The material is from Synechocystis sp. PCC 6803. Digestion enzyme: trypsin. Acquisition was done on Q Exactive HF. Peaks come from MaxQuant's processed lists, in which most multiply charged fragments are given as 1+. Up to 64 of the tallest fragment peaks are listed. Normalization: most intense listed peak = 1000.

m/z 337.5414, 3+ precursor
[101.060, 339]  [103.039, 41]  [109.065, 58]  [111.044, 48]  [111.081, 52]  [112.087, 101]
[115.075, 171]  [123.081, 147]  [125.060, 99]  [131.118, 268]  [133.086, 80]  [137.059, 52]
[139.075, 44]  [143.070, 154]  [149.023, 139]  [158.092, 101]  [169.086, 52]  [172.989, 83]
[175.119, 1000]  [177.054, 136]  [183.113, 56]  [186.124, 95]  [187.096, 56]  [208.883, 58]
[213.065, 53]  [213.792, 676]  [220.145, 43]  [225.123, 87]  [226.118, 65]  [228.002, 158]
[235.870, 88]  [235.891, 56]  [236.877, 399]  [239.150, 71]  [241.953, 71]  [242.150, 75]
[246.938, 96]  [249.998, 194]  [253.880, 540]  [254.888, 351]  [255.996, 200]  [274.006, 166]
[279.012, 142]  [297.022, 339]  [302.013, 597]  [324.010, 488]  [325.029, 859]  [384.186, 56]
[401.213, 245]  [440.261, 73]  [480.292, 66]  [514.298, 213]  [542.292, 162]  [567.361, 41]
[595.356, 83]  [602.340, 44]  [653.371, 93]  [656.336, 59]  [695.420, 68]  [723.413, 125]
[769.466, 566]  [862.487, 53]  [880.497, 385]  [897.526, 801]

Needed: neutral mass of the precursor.
Subtract 1.00728 from the m/z and multiply the result by 3: 1009.602 Da.

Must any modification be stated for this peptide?
None to report.

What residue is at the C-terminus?
Arginine [R].

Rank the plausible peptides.
#1 LQVRLPER	confident, 99%

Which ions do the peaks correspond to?
mz,ion
175.119,y1
401.213,y3
514.298,y4
769.466,y6
897.526,y7
242.150,b2
158.092,y1-NH3
384.186,y3-NH3
653.371,y5-NH3
880.497,y7-NH3
440.261,y7-H2O²⁺
225.123,b2-NH3
480.292,b4-NH3
112.087,Imm-R-NH3

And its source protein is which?
Large ribosomal subunit protein uL13 (rplM, P73294), residues 93 to 100.

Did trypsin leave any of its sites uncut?
missed=1; after R4.

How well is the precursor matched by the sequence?
Theory gives m/z 337.5417; the error is then -0.9 ppm.